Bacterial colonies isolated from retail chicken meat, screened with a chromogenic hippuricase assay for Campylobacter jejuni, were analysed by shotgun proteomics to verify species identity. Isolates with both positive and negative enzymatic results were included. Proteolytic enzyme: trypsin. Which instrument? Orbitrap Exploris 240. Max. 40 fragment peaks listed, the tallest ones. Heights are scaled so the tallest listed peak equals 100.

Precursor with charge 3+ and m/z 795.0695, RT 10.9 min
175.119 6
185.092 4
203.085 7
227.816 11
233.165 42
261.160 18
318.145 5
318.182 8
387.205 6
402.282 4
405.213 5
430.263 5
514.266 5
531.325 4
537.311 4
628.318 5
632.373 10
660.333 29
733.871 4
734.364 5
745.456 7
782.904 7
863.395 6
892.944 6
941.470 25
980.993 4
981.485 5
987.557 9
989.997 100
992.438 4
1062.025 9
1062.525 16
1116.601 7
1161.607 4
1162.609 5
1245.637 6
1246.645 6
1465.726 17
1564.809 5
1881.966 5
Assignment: LFGSPPGYVGYEEGGQLTEKVR (prob. 0.99)
Formula: C108H163N27O34 | Calculated mass: 2382.1856 Da | Explained intensity: 79% | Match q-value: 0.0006 | Residues the ladder does not order: L1-F2, G7-Y8, G10-Y11, G14-Q16, K20-V21
Peak annotations: 175.119 y1+, 185.092 int SP, 233.165 a2+, 261.160 b2+, 318.145 int PGY, 318.182 b3+, 387.205 b4-H2O+, 402.282 y3+, 405.213 b4+, 514.266 int PPGYV, 531.325 y4+, 632.373 y5+, 745.456 y6+, 782.904 y14++, 892.944 y16++, 941.470 y17++, 980.993 y18-H2O++, 981.485 y18-NH3++, 987.557 y9+, 989.997 y18++, 1062.025 y20++, 1062.525 y20++ isotope, 1116.601 y10+, 1245.637 y11+, 1246.645 y11+ isotope, 1465.726 y13+, 1564.809 y14+